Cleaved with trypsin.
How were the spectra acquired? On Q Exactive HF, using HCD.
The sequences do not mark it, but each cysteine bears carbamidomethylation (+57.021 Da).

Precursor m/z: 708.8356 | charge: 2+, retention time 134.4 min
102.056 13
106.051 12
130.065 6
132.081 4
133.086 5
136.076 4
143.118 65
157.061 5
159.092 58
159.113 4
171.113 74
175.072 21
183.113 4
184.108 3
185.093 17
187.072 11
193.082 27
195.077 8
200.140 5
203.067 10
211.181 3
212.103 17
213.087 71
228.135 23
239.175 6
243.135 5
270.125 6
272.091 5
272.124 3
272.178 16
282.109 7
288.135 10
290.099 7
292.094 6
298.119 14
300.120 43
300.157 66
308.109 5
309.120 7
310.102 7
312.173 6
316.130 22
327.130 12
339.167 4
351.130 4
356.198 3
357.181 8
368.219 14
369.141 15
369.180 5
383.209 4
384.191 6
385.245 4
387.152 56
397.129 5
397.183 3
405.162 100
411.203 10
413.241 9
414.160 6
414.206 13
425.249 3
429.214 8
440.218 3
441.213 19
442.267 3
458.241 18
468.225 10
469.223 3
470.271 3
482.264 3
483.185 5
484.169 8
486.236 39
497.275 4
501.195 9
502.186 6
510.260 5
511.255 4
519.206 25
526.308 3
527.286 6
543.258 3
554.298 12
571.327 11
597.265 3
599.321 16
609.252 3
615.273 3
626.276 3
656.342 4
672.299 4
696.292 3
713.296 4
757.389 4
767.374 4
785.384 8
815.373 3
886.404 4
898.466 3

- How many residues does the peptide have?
  13 residues in total.

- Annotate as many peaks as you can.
  imm E = 102.056; y(1) = 106.051; a(2) = 143.118; imm W = 159.092; b(2) = 171.113; y(2)-H2O = 175.072; int(NP-CO) = 184.108; int(PD-CO) = 185.093; int(GE) = 187.072; y(2) = 193.082; int(IN-CO) = 200.140; int(DS) = 203.067; int(NP) = 212.103; int(PD) = 213.087; int(IN) = 228.135; int(LE) = 243.135; int(PDS-H2O) = 282.109; int(EW-CO) = 288.135; y(3)-H2O = 290.099; int(EW-H2O) = 298.119; int(PDS) = 300.120; b(3) = 300.157; y(3) = 308.109; int(EW) = 316.130; int(NPD) = 327.130; y(4)-H2O = 387.152; y(4) = 405.162; int(LEW-H2O) = 411.203; int(IGEI) = 413.241; int(NPDS) = 414.160; int(LEW) = 429.214; int(INPD) = 440.218; a(4) = 458.241; b(4)-H2O = 468.225; b(4) = 486.236; y(5)-H2O = 501.195; y(5) = 519.206; a(5) = 571.327; b(5) = 599.321; b(6) = 656.342; a(7) = 757.389; b(7)-H2O = 767.374; b(7) = 785.384; b(8) = 898.466

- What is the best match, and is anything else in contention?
  GLEWIGEINPDSS (99%)

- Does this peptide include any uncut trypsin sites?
  Zero.

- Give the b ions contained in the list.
  b2, b3, b4, b5, b6, b7 and b8.

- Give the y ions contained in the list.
  y1, y2, y3, y4 and y5.